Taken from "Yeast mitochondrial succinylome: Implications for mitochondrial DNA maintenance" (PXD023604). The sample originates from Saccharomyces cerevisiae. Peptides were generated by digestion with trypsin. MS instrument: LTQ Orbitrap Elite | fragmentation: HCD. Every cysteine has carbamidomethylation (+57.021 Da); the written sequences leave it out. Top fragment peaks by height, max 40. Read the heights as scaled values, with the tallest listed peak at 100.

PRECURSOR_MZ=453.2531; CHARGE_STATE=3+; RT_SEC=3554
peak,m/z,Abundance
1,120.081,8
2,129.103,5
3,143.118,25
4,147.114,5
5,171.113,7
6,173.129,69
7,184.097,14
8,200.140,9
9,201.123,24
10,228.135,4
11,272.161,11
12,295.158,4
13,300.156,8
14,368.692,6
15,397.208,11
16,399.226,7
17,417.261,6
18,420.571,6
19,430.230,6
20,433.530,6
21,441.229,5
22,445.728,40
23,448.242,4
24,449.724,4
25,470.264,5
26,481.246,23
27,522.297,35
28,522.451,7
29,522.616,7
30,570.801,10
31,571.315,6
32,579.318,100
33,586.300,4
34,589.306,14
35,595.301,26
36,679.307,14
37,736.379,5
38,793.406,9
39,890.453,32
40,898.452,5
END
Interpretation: SINPDRNTVTIK (more likely than not)
Precursor neutral mass: 1356.737 Da
Peak assignments: y1-H2O (129.103) | y1 (147.114) | a2 (173.129) | int IN-CO (200.140) | b2 (201.123) | int IN (228.135) | b8++ (449.724) | y9++ (522.297) | y10-NH3++ (570.801) | y10++ (579.318) | b8 (898.452)